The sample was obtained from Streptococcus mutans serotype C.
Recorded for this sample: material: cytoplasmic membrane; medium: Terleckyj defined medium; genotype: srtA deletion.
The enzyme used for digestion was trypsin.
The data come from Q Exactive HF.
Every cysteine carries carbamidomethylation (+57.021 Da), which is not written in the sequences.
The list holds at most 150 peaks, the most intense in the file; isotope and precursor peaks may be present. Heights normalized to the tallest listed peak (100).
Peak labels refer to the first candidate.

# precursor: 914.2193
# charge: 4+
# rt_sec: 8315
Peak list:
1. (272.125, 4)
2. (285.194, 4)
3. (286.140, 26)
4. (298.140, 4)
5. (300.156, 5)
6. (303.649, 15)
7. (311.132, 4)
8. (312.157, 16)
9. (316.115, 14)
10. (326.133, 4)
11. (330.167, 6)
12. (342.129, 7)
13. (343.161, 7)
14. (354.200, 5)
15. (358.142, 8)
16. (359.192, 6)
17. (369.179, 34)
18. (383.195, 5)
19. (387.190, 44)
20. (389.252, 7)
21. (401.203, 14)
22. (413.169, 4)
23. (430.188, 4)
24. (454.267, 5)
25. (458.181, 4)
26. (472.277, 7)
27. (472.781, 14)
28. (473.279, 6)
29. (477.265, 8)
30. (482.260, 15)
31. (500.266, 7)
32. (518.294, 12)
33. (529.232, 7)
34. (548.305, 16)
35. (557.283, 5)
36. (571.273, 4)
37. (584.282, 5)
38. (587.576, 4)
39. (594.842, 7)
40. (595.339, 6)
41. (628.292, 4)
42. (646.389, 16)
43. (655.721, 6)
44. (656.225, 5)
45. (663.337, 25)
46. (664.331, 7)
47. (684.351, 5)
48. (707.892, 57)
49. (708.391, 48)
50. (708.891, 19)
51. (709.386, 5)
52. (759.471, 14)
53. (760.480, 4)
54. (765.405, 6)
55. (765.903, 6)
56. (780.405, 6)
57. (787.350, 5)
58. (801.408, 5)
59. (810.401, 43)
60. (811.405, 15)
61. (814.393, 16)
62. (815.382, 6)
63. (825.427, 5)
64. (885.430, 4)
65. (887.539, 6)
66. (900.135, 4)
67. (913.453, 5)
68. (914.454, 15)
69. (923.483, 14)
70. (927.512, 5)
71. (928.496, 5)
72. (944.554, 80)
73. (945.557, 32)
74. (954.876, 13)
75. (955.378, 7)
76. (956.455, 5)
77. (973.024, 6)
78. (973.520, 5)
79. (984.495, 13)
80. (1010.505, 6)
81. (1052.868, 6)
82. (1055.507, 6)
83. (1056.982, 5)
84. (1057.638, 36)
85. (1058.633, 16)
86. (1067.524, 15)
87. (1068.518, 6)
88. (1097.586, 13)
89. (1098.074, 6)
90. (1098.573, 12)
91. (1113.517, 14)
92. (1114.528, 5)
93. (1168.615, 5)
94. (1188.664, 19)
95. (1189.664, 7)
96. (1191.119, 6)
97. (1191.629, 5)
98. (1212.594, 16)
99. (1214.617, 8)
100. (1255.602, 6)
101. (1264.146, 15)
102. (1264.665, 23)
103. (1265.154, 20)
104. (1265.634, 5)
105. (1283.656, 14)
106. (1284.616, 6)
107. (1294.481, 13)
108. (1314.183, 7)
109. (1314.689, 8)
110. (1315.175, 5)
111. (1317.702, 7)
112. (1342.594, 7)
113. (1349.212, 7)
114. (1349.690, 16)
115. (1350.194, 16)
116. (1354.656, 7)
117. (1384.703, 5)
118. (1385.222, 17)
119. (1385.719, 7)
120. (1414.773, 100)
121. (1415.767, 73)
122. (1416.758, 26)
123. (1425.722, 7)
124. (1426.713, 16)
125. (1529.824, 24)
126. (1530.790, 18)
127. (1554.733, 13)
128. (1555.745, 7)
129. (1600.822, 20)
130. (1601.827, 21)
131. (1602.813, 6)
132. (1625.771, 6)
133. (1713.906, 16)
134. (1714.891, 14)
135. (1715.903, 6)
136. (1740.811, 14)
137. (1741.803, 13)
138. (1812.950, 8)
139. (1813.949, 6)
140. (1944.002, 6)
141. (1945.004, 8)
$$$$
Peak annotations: 389.252 y3 +TIR, 518.294 y4 +E, 646.389 y5 +K, 759.471 y6 +I, 887.539 y7 +Q, 944.554 y8 +G, 472.781 y8^2+, 1057.638 y9 +I, 1188.664 y10 +M, 594.842 y10^2+, 1317.702 y11 +E, 1414.773 y12 +P, 707.892 y12^2+, 1529.824 y13 +D, 765.405 y13^2+, 1600.822 y14 +A, 1713.906 y15 +L, 1944.002 y17 +MV, 1097.586 y19^2+ +HL, 1264.146 y22^2+ +FDA, 1349.212 y24^2+ +AV, 1384.703 y25^2+ +A, 923.483 y25^3+, 286.140 b3 +AVD, 387.190 b4 +T, 500.266 b5 +L, 557.283 b6 +G, 815.382 b8 +EE, 927.512 y8-NH3, 369.179 b4-H2O, 482.260 b5-H2O, 359.192 a4, 472.277 a5, 272.125 int(EAA), 300.156 int(LGE), 312.157 int(DTL-H2O), 316.115 int(GEE), 330.167 int(DTL), 342.129 int(DPE), 343.161 int(EAAA), 358.142 int(PEM), 401.203 int(TLGE), 413.169 int(ADPE), 473.279 y8^2+ isotope, 595.339 y10^2+ isotope, 708.391 y12^2+ isotope, 708.891 y12^2+ 2nd isotope, 709.386 y12^2+ 3rd isotope, 760.480 y6 isotope, 765.903 y13^2+ isotope, 945.557 y8 isotope, 1058.633 y9 isotope, 1189.664 y10 isotope, 1415.767 y12 isotope, 1416.758 y12 2nd isotope, 1601.827 y14 isotope, 1945.004 y17 isotope
Proposed peptides:
1. AVDTLGEEAAAVFDAHLMVLADPEMIGQIKETIR, probability 0.99
Chemical formula: C160H261N41O52S2 | Error: +0.0 ppm | Intensity explained: 57% | Bond coverage: 23 of 33 | Neutral mass: 3652.848 Da | Order not fixed by the main ion series: A1-D3, A11-V12, F13-A15, H16-L17, M18-V19, T32-R34